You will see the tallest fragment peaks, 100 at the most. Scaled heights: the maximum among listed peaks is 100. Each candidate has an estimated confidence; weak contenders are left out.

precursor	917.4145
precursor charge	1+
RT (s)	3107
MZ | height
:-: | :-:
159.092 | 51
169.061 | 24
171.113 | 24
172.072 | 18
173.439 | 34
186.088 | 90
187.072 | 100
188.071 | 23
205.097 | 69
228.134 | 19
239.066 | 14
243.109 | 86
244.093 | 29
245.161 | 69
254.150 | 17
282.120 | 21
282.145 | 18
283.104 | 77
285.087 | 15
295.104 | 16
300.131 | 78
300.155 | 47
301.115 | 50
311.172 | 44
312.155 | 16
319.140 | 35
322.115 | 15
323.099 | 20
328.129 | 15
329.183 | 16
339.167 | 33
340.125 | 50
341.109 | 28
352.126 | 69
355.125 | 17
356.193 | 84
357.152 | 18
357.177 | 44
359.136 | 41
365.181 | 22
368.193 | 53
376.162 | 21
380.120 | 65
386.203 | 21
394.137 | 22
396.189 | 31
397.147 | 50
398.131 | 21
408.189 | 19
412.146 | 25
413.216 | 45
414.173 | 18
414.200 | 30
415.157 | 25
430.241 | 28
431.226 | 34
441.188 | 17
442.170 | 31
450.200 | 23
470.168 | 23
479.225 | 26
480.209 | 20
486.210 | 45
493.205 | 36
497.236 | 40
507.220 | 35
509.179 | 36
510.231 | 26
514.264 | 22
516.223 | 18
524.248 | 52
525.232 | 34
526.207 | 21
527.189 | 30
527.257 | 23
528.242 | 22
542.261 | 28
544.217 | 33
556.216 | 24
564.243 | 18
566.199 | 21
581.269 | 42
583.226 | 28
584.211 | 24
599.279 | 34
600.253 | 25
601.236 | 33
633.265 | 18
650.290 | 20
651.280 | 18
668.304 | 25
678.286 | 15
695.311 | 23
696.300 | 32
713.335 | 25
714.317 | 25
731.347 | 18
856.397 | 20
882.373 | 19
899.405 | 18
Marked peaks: 205.097 is y(1) +W, 319.140 is y(2) +N, 376.162 is y(3) +G, 731.347 is y(7), 187.072 is b(2) +GE, 300.155 is b(3) +L, 357.177 is b(4) +G, 414.200 is b(5) +G, 542.261 is b(6) +Q, 599.279 is b(7) +G, 486.210 is y(4)-H2O, 544.217 is y(5)-NH3, 601.236 is y(6)-NH3, 714.317 is y(7)-NH3, 339.167 is b(4)-H2O, 396.189 is b(5)-H2O, 524.248 is b(6)-H2O, 525.232 is b(6)-NH3, 581.269 is b(7)-H2O, 695.311 is b(8)-H2O, 696.300 is b(8)-NH3, 329.183 is a(4), 386.203 is a(5), 514.264 is a(6), 899.405 is precursor-H2O, 228.134 is int LGG, 243.109 is int GGQ, 300.131 is int QGN, 356.193 is int LGGQ, 357.152 is int GQGN, 159.092 is imm W
Top hit: GELGGQGNW
Confidence: confident
Alternative assignments: none close
Modifications: none | Chemical formula: C39H56N12O14 | Monoisotopic mass: 916.4039 Da | Precursor error: +3.6 ppm | Matched intensity: 38% | Bond coverage: 7 of 8 | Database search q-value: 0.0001 | Neutral mass: 916.407 Da | Residues the ladder does not order: G1-E2

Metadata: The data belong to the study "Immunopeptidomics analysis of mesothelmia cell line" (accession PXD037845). Species: Homo sapiens. Prep note: protease digestion skipped. The instrument was Orbitrap Fusion.